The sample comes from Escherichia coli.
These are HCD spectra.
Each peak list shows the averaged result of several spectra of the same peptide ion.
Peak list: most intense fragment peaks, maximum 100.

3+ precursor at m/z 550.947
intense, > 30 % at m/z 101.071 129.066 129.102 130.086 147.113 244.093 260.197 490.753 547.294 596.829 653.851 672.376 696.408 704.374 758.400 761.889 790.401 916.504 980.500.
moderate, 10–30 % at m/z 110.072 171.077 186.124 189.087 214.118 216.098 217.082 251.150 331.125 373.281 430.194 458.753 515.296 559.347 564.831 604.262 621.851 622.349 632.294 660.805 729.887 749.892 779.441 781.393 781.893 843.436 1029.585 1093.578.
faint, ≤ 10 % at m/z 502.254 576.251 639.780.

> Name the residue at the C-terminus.
Lysine (K)

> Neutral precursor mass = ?
The expression (m/z − 1.00728) × 3 evaluates to 1649.819 Da.

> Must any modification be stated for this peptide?
Yes, the following: deamidation on N3 and oxidation on M9.

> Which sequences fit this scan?
AGN(deam)TNVIHM(ox)HGELLK (99%)

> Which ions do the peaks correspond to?
147.113	y1
260.197	y2
373.281	y3
559.347	y5
696.408	y6
843.436	y7
980.500	y8
490.753	y8++
1093.578	y9
547.294	y9++
596.829	y10++
653.851	y11++
704.374	y12++
761.889	y13++
790.401	y14++
129.066	b2
244.093	b3
639.780	b12++
129.102	y1-H2O
130.086	y1-NH3
779.441	y7-CH4SO
916.504	y8-CH4SO
458.753	y8-CH4SO++
1029.585	y9-CH4SO
515.296	y9-CH4SO++
564.831	y10-CH4SO++
621.851	y11-CH4SO++
672.376	y12-CH4SO++
729.887	y13-CH4SO++
758.400	y14-CH4SO++
781.393	y14-H2O++
781.893	y14-NH3++
101.071	a2
216.098	a3
186.124	NV-CO internal
189.087	N(deam)T-CO internal
214.118	NV internal
217.082	N(deam)T internal
251.150	IH internal
331.125	N(deam)TN internal
430.194	N(deam)TNV internal
110.072	immonium H
622.349	y11-CH4SO++ isotope

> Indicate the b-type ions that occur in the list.
b2, b3 and b12.

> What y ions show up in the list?
y1, y2, y3, y5, y6, y7, y8, y9, y10, y11, y12, y13 and y14.

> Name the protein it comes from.
NAD-dependent protein deacylase (cobB, P75960), residues 138 to 152.

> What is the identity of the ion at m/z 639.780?
Peak at m/z 639.780, assigned b12++: the first 12 residues (AGNTNVIHMHGE), charge 2+.